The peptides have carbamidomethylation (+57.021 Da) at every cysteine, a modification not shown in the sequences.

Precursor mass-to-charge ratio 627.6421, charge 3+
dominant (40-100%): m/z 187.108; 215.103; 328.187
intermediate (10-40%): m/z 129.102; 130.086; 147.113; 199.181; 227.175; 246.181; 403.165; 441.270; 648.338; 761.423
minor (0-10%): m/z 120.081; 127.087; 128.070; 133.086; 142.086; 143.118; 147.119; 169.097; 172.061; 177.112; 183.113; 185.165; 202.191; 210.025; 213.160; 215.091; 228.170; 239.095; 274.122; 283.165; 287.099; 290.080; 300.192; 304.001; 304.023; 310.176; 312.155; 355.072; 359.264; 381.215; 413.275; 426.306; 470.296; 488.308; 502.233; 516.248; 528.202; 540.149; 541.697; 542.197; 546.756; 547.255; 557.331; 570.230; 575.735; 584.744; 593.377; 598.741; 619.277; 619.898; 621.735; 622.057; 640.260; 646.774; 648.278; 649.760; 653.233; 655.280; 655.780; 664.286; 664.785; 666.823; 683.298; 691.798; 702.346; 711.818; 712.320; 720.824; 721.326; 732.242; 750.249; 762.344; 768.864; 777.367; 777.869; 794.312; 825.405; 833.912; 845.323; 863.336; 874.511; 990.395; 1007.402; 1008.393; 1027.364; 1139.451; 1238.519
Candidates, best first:
* DVLILGGGDGGILCEIVK with an iron(III) ion in place of three protons (+52.911 Da) (unlocalised) | 0.90
Source protein: Spermine synthase (SMS, P52788); Protein positions: 193-210; Organism: Homo sapiens; Neutral mass: 1879.904 Da
Fragment assignments: a2 = 187.108; b2 = 215.103; b3 = 328.187; internal-LI-CO = 199.181; y1 = 147.113; y6 = 761.423; y5 = 648.338; b4 = 441.270; y2 = 246.181; internal-LI = 227.175; y1-NH3 = 130.086; internal-LCE = 403.165; y1-H2O = 129.102; y4-H2O = 470.296; y4 = 488.308; y13-H2O 2+ isotope = 655.780; y3 = 359.264; a4 = 413.275; internal-CE = 290.080; y14 2+ isotope = 721.326; y13-H2O 2+ = 655.280; y6 2+ = 381.215; internal-VL-CO = 185.165; y14-H2O 2+ isotope = 712.320; y14-H2O 2+ = 711.818; internal-ILCE = 516.248; y13 2+ isotope = 664.785; internal-VL = 213.160; y11-NH3 2+ = 598.741; y14 2+ = 720.824; internal-CEIV = 502.233; b11 = 1007.402; y15 2+ isotope = 777.869; y13 2+ = 664.286; a3 = 300.192; b3-H2O = 310.176; internal-LC = 274.122; y10-NH3 2+ = 570.230; y15 2+ = 777.367; y7 = 874.511; y10-NH3 = 1139.451; y2-H2O = 228.170; y16 2+ = 833.912

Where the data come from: Organism of origin: Homo sapiens. The sample: material: oocyte (single cell); time: metaphase II; treatment: in vitro maturation. Proteolysis: trypsin. Instrument and fragmentation method: Q Exactive HF, HCD.